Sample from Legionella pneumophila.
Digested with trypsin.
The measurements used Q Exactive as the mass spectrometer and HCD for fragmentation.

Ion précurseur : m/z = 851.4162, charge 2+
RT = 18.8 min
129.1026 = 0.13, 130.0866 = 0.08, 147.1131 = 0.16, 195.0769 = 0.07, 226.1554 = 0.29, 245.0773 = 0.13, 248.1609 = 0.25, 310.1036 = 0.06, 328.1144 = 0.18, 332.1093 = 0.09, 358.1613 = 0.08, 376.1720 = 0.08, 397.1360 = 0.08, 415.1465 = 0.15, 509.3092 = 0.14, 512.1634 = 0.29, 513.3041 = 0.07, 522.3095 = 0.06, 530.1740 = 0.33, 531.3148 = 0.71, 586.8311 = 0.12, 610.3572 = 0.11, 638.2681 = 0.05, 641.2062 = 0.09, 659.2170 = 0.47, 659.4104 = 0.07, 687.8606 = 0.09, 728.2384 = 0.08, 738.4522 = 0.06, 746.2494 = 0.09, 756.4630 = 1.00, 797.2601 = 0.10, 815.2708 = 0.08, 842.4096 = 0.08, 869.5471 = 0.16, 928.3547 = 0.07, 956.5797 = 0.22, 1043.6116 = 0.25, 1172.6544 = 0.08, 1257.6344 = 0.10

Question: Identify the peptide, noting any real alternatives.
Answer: (-17.03)-QTDSDESSLPKPSVTK, probability 99%

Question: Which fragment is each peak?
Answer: y(1)-H2O = 129.1026, y(1)-NH3 = 130.0866, y(1) = 147.1131, b(2)-H2O = 195.0769, int(PK) = 226.1554, int(DE) = 245.0773, y(2) = 248.1609, b(3)-H2O = 310.1036, b(3) = 328.1144, int(SDE) = 332.1093, b(4)-H2O = 397.1360, b(4) = 415.1465, int(PKPSV) = 509.3092, b(5)-H2O = 512.1634, y(5)-H2O = 513.3041, y(10)++ = 522.3095, b(5) = 530.1740, y(5) = 531.3148, y(11)++ = 586.8311, int(PKPSVT) = 610.3572, b(6)-H2O = 641.2062, b(6) = 659.2170, y(6) = 659.4104, y(13)++ = 687.8606, b(7)-H2O = 728.2384, y(7)-H2O = 738.4522, b(7) = 746.2494, y(7) = 756.4630, b(8)-H2O = 815.2708, prec-H2O++ = 842.4096, y(8) = 869.5471, b(9)-H2O = 928.3547, y(9) = 956.5797, y(10) = 1043.6116, y(11) = 1172.6544

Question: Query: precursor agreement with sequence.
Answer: Theory gives m/z 851.4125; the error is then +4.3 ppm.

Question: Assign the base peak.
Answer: m/z 756.4630 is identified as y(7), representing the last 7 residues (PKPSVTK), charge 1+.

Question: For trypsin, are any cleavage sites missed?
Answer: None present.

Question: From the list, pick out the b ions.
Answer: b3, b4, b5, b6 and b7.